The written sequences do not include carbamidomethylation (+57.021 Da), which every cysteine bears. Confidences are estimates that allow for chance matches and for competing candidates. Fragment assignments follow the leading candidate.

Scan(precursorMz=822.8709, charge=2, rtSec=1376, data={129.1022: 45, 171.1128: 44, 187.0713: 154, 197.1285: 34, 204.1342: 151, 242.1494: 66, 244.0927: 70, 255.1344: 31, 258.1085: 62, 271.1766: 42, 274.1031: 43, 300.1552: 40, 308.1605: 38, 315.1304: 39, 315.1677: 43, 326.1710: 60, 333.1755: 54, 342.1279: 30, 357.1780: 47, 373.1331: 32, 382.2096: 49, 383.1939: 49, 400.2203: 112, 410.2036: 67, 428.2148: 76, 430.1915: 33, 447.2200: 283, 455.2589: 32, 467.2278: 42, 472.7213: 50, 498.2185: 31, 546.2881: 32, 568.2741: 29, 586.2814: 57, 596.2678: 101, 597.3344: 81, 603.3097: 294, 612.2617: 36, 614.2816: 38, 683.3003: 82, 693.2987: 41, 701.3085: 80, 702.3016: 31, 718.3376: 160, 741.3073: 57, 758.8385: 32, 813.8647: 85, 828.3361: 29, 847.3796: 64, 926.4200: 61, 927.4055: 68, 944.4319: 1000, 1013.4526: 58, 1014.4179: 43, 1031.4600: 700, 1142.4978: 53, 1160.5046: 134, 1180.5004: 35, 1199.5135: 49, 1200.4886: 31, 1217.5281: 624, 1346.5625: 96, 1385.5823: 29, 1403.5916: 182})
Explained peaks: 129.1022 is y1-H2O, 171.1128 is internal GL, 187.0713 is internal GE, 204.1342 is y2, 242.1494 is b3, 244.0927 is internal NE, 274.1031 is internal GES, 300.1552 is internal LGE, 315.1677 is y3-H2O, 333.1755 is y3, 342.1279 is internal PED, 357.1780 is internal GLGE, 373.1331 is internal GEGE, 400.2203 is a5, 410.2036 is b5-H2O, 428.2148 is b5, 430.1915 is y4-NH3, 447.2200 is y4, 467.2278 is b6-H2O, 472.7213 is y9++, 498.2185 is internal PEDGV, 546.2881 is y5, 586.2814 is y6-NH3, 596.2678 is b7-H2O, 603.3097 is y6, 612.2617 is internal PEDGVN, 614.2816 is b7, 683.3003 is b8-H2O, 693.2987 is y14-H2O++, 701.3085 is b8, 702.3016 is y14++, 718.3376 is y7, 758.8385 is y15++, 813.8647 is p-H2O++, 847.3796 is y8, 926.4200 is y9-H2O, 927.4055 is b10, 944.4319 is y9, 1013.4526 is y10-H2O, 1031.4600 is y10, 1142.4978 is y11-H2O, 1160.5046 is y11, 1180.5004 is b13-H2O, 1199.5135 is y12-H2O, 1200.4886 is y12-NH3, 1217.5281 is y12, 1346.5625 is y13, 1385.5823 is y14-H2O, 1403.5916 is y14
Top hit: AGLGEGESPEDGVNEGK
Reliability: secure, 99%
Modified residues: none
Molecular formula: C66H105N19O30
Theoretical neutral mass: 1643.7275 Da
Precursor error: -0.1 ppm
Intensity explained: 90%
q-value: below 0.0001
Protein: ERCC4 domain-containing protein (SMACR_05209, A0A8S8ZSG8)
Location: 874-890
Organism: Sordaria macrospora
Stretches of unproven order: A1-G2, G16-K17

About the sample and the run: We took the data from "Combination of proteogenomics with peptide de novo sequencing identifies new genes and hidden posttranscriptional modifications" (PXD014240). The sample material stems from Sordaria macrospora. The protein sample was treated with trypsin for digestion.